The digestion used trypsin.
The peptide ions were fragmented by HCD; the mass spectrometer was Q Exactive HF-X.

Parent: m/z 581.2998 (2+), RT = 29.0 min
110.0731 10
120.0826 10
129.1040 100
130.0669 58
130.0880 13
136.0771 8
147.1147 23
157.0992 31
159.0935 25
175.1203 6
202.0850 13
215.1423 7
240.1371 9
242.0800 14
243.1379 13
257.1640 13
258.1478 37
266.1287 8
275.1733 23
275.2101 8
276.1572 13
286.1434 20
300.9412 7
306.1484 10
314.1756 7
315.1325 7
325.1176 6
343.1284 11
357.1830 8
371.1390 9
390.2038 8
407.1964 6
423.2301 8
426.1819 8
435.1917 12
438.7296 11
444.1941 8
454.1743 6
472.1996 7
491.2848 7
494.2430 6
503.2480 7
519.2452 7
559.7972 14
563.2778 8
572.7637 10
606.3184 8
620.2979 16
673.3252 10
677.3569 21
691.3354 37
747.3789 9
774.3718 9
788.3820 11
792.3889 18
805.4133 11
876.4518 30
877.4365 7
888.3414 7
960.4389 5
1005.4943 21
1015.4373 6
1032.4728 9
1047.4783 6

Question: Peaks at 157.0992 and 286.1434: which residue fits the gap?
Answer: A residue mass of 129.0426, that of glutamate (E), matches the observed gap of 129.0442.

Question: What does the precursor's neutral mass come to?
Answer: Applying (m/z − 1.00728) × 2 yields 1160.585 Da.

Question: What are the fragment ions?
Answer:
129.10,a1
130.09,y1-NH3
147.11,y1
157.10,b1
258.15,a2
275.21,y2
286.14,b2
315.13,internal-QAD
357.18,b3
438.73,y8++
491.28,y4
494.24,y9-H2O++
503.25,y9++
606.32,y5
677.36,y6
788.38,y7-NH3
805.41,y7
876.45,y8
1005.49,y9

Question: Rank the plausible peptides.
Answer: {"(carb)-IEAQADSEKK": 0.85}